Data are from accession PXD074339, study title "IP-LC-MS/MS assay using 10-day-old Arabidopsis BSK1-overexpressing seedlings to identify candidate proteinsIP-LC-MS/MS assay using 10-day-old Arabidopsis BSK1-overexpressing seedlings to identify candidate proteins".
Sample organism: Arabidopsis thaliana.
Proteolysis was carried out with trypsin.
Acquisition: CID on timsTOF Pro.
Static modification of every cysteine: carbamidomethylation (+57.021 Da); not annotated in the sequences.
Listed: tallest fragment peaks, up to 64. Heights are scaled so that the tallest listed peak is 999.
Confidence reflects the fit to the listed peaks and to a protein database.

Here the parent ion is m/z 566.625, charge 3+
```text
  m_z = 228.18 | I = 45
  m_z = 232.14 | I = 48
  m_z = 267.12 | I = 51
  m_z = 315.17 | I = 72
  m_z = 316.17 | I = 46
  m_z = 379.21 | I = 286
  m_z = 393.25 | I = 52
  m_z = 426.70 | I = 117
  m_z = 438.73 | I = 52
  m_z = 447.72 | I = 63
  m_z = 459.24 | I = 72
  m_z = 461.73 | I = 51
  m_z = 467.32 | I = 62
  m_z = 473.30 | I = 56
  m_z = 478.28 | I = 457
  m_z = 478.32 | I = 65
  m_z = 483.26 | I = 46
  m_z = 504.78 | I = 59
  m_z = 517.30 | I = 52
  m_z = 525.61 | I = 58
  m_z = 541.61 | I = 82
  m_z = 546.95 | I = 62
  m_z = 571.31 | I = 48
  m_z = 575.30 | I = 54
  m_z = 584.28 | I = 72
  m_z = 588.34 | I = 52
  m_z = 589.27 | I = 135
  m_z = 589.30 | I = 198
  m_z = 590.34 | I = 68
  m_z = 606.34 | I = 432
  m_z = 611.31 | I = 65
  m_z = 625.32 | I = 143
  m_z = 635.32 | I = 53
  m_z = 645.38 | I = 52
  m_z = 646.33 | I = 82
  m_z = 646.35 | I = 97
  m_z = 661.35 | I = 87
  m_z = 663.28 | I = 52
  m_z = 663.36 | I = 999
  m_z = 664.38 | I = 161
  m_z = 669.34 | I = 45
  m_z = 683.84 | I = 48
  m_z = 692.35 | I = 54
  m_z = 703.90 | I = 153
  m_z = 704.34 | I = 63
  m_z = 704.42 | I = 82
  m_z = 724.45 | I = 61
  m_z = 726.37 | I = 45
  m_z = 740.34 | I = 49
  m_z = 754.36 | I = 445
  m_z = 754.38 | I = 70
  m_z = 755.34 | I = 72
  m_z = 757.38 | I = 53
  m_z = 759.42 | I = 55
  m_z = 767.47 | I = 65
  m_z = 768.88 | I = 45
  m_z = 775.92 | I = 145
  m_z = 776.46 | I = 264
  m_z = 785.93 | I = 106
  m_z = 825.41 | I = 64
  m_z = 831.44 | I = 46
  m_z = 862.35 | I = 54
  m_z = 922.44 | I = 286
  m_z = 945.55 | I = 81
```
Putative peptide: FDSKFEPALGQVFGR, probability 90%
Modifications: none; Elemental formula: C79H116N20O22; Bonds covered: 8 of 14; Stretches of unproven order: D2-E6, P7-A8, G14-R15
Assignments:
663.36 y6
478.28 y4
754.36 b6
606.34 y5
379.21 y3
922.44 b8
776.46 y7
775.92 y14(2+)
646.35 y6-NH3
759.42 y7-NH3
461.73 b8(2+)
232.14 y2